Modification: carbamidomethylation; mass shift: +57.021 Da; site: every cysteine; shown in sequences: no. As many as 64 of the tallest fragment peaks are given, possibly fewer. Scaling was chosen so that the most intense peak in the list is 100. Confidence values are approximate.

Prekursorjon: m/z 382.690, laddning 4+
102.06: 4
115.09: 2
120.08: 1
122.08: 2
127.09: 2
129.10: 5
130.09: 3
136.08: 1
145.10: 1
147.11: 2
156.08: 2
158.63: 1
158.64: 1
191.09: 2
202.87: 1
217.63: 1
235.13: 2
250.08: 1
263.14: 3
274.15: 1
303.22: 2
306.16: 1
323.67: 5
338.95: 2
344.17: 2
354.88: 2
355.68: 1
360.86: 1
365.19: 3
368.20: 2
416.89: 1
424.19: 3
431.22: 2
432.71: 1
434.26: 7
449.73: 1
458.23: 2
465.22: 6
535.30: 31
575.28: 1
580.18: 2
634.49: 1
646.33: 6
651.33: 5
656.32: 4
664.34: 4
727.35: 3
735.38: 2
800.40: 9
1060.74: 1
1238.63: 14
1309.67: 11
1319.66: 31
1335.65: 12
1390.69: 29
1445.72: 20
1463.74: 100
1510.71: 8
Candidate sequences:
- M(ox)AASRPYAETMRK (confidence 0.99)
Modified residues: oxidation on M1
Formula: C63H106N20O20S2
Calculated mass: 1526.7334 Da
Explained intensity: 31%
Protein: ATP synthase gamma chain (atpG, P0ABA8)
Order taken from the database: M1-A2, S4-P6
Assigned peaks: 102.06 (immonium E), 129.10 (y1-18), 130.09 (y1-17), 136.08 (immonium Y), 147.11 (y1), 191.09 (a2), 217.63 (y3^2), 303.22 (y2), 323.67 (y5-18^2), 368.20 (y6^2), 424.19 (b8-17^2), 432.71 (b8^2), 434.26 (y3), 449.73 (y7^2), 535.30 (y4), 646.33 (y5-18), 664.34 (y5), 735.38 (y6), 800.40 (b8-64), 1238.63 (y10), 1309.67 (y11)

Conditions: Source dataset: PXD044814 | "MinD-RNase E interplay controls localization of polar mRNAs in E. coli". The sample material stems from Escherichia coli. The study asks which proteins localize E. coli mRNAs to the cell poles. Polar transcripts tagged with MS2 binding sites, or an untagged binding-site control, were expressed in a minicell-producing strain. Proteins bound to MS2-GFP were pulled down from purified minicells with anti-GFP and identified by LC-MS/MS. Conditions of this sample: strain: chi1488 (minicell-producing); material: minicells (cell poles); extract: anti-GFP pull-down of MS2-GFP-bound RNA, on-bead tryptic digest. Digestion was done with trypsin. The peptides were measured on Q Exactive Plus. These are deconvoluted peaks, so an ion of higher charge, the precursor included, can appear at its 1+ m/z.